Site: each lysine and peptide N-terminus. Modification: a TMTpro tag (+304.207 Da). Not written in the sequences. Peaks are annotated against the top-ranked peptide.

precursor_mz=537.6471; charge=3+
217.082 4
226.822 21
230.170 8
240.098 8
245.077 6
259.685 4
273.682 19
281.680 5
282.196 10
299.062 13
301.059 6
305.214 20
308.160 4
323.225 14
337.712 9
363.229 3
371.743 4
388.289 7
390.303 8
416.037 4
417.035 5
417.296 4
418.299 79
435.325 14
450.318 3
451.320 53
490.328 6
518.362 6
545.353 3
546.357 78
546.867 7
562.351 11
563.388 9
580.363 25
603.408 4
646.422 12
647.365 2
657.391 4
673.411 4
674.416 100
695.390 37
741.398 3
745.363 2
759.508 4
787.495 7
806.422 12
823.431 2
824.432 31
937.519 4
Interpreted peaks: y1 (451.320), y2 (580.363), y3 (695.390), y4 (824.432), y5 (937.519), b1 (418.299), b2 (546.357), b3 (674.416), b4 (787.495), y2-18 (562.351), y2-18^2 (281.680), y4-18 (806.422), b3-17 (657.391), a1 (390.303), a2 (518.362), a3 (646.422), a4 (759.508), int(ED-28) (217.082), int(ED) (245.077), tag ion (305.214)
Interpretation: LQQIEDEK (prob. 0.99)
Modifications: only the fixed ones | Elemental formula: C58[13C]14H121N13[15N]4O23 | Calculated monoisotopic mass: 1609.9172 Da | Mass error: +1.4 ppm | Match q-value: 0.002 | Precursor neutral mass: 1609.919 Da | Order not fixed by the main ion series: none

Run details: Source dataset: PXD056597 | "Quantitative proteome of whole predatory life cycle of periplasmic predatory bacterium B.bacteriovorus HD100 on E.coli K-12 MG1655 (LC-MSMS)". Species of origin: Bdellovibrio bacteriovorus HD100. Sample details: strain: HD100 and K-12 MG1655; material: cell pellet; genotype: wild type; medium: Ca/HEPES buffer. Enzyme: trypsin. MS used: Orbitrap Fusion Lumos.